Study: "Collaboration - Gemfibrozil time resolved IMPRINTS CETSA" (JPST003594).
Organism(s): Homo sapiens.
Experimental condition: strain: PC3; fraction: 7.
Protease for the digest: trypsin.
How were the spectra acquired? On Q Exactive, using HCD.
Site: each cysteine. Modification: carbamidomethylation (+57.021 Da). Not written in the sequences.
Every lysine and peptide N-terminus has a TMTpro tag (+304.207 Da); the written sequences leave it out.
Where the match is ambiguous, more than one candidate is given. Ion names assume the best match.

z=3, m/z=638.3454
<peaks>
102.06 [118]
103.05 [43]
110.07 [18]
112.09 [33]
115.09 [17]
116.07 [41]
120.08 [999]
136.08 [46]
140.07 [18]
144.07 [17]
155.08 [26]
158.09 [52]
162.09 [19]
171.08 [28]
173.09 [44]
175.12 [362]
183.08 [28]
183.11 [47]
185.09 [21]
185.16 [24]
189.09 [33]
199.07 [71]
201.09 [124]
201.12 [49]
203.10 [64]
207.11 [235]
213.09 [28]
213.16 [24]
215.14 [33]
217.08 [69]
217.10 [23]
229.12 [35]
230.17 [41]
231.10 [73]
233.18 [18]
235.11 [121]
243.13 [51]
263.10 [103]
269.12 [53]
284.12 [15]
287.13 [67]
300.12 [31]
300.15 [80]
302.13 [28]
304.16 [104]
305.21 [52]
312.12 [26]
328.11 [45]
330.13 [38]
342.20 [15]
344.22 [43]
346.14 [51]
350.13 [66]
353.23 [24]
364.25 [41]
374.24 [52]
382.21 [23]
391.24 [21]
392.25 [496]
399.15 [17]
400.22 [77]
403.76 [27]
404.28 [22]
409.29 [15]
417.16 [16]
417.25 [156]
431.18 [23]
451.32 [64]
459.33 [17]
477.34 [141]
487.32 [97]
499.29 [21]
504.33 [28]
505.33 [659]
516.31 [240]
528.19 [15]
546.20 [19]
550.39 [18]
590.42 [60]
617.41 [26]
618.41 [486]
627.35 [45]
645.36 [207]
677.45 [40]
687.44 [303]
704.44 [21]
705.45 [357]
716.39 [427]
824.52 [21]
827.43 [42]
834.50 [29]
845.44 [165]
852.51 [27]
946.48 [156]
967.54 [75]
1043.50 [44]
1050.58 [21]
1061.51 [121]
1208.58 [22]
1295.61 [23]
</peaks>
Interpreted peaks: 175.12 = y1, 304.16 = y2, 417.25 = y3, 516.31 = y4, 645.36 = y5, 716.39 = y6, 845.44 = y7, 946.48 = y8, 1061.51 = y9, 1208.58 = y10, 1295.61 = y11, 392.25 = b1, 505.33 = b2, 618.41 = b3, 705.45 = b4, 852.51 = b5, 967.54 = b6, 158.09 = y1-NH3, 287.13 = y2-NH3, 400.22 = y3-NH3, 499.29 = y4-NH3, 627.35 = y5-H2O, 827.43 = y7-H2O, 1043.50 = y9-H2O, 487.32 = b2-H2O, 687.44 = b4-H2O, 834.50 = b5-H2O, 1050.58 = b7-H2O, 364.25 = a1, 477.34 = a2, 590.42 = a3, 677.45 = a4, 824.52 = a5, 173.09 = internal EA-CO, 183.08 = internal EA-H2O, 183.11 = internal LS-H2O, 185.16 = internal VL-CO, 189.09 = internal DT-CO, 199.07 = internal DT-H2O, 201.09 = internal EA, 201.12 = internal LS, 203.10 = internal TE-CO, 207.11 = internal SF-CO, 213.09 = internal TE-H2O, 213.16 = internal VL, 215.14 = internal LE-CO, 217.08 = internal DT, 217.10 = internal SF-H2O, 229.12 = internal EV, 231.10 = internal TE, 235.11 = internal SF, 243.13 = internal LE, 263.10 = internal FD, 284.12 = internal TEA-H2O, 300.15 = internal AEV, 302.13 = internal TEA, 312.12 = internal EAE-H2O, 330.13 = internal EAE, 342.20 = internal EVL, 350.13 = internal SFD, 417.16 = internal DTEA, 431.18 = internal TEAE, 102.06 = Imm-E, 112.09 = Imm-R-NH3, 120.08 = Imm-F, 305.21 = tag ion
Proposed peptides: {"SILSFDTEAEVLER": "99%"}
Calculated monoisotopic mass: 1912.0114 Da
Precursor error: +1.5 ppm
Share of listed intensity explained: 89%
Backbone bonds with an ion: 13 of 13
Source protein: 4-trimethylaminobutyraldehyde dehydrogenase (ALDH9A1, P49189)
Residues: 398-411
Peptide ends: one end was not made by the enzyme